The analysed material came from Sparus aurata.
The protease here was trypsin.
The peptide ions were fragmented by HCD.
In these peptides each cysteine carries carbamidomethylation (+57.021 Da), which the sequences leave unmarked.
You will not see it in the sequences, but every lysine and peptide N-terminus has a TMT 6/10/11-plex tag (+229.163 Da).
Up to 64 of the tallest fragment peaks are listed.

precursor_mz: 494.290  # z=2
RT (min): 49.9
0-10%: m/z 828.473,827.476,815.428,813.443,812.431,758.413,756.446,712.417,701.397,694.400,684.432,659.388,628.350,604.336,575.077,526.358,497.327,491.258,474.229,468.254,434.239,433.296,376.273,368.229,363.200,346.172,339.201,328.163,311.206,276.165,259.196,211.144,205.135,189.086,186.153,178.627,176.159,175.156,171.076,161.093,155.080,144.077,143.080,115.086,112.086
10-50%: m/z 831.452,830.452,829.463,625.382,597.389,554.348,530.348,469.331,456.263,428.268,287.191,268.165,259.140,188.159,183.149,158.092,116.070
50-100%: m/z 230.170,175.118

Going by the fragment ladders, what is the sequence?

With m/z 494.290 and charge 2+, the precursor has a neutral mass of 986.565 Da.

For the y series, read from the C-terminus and start from water plus a proton (19.018):
y1 175.118: +156.100 = R
y2 276.165: +101.047 = T
y3 363.200: +87.035 = S
y4 434.239: +71.039 = A
y5 491.258: +57.019 = G
y6 604.336: +113.078 = L/I
y7 701.397: +97.061 = P
The gap from the last y ion to the whole peptide (MH+) is 286.18, which corresponds to G with the terminal +229.16

Take a proton (1.007) as the start and read the b series from the N-terminus:
b1 287.191: +286.184 = G with the terminal +229.16
b3 497.327: +210.136 = a gap consistent with L/I + P
b4 554.348: +57.021 = G
b5 625.382: +71.034 = A
b6 712.417: +87.035 = S
What remains between the final b ion and the whole peptide (MH+, less water)? 257.15 = a gap consistent with R + T

The match is GPLGASTR (calculated mass 986.571 Da). These steps cannot tell L from I.

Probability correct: 0.99
Ion assignments: 112.086 (Imm-R-NH3) | 158.092 (y(1)-NH3) | 175.118 (y(1)) | 230.170 (intact tag) | 259.140 (y(2)-NH3) | 259.196 (a(1)) | 268.165 (internal-PLG) | 276.165 (y(2)) | 287.191 (b(1)) | 339.201 (internal-PLGA) | 346.172 (y(3)-NH3) | 363.200 (y(3)) | 434.239 (y(4)) | 469.331 (a(3)) | 474.229 (y(5)-NH3) | 491.258 (y(5)) | 497.327 (b(3)) | 526.358 (a(4)) | 554.348 (b(4)) | 597.389 (a(5)) | 604.336 (y(6)) | 625.382 (b(5)) | 694.400 (b(6)-H2O) | 701.397 (y(7)) | 712.417 (b(6))